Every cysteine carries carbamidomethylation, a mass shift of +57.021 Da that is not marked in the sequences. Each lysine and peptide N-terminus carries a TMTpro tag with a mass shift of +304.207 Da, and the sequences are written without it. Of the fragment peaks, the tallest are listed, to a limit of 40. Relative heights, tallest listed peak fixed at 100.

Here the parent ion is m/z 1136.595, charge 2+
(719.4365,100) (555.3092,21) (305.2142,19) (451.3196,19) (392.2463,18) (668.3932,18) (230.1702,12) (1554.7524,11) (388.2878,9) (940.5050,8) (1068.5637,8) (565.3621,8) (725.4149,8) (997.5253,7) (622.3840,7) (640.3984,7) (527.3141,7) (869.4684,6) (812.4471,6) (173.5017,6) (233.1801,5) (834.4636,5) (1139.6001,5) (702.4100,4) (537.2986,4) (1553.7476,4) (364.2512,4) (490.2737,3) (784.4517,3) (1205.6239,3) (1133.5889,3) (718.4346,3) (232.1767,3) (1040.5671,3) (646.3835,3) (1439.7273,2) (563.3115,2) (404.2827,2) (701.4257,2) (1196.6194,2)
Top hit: SYLGSGAGAAGGGGADPGNK
Assignment confidence: 0.99
Modified residues: only the fixed ones
Explained intensity: 82%
Cleavages seen: 16 of 19
From protein: Transcription factor YY2 (Yy1, Q8CHJ4)
Neutral mass: 2271.175 Da
Stretches of unproven order: G12-A15
Marked peaks:
(719.4365,100)[y4] (555.3092,21)[b2] (305.2142,19)[whole tag] (451.3196,19)[y1] (392.2463,18)[b1] (668.3932,18)[b3] (230.1702,12)[unknown] (1554.7524,11)[unknown] (388.2878,9)[unknown] (940.5050,8)[b7] (1068.5637,8)[b9] (565.3621,8)[y2] (725.4149,8)[b4] (997.5253,7)[b8] (622.3840,7)[y3] (640.3984,7)[a3] (527.3141,7)[a2] (869.4684,6)[b6] (812.4471,6)[b5] (173.5017,6)[unknown] (233.1801,5)[unknown] (834.4636,5)[y5] (1139.6001,5)[b10] (702.4100,4)[y4-NH3] (537.2986,4)[b2-H2O] (1553.7476,4)[b16] (364.2512,4)[a1] (490.2737,3)[unknown] (784.4517,3)[a5] (1205.6239,3)[unknown] (1133.5889,3)[y10] (718.4346,3)[unknown] (232.1767,3)[unknown] (1040.5671,3)[a9] (646.3835,3)[unknown] (1439.7273,2)[unknown] (563.3115,2)[unknown] (404.2827,2)[unknown] (701.4257,2)[y4-H2O] (1196.6194,2)[b11]

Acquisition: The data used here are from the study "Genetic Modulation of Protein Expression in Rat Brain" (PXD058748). The sample analysed here came from Rattus norvegicus. The sample: material: whole brain. Protease used: trypsin. Spectra were recorded on Orbitrap Fusion using HCD fragmentation.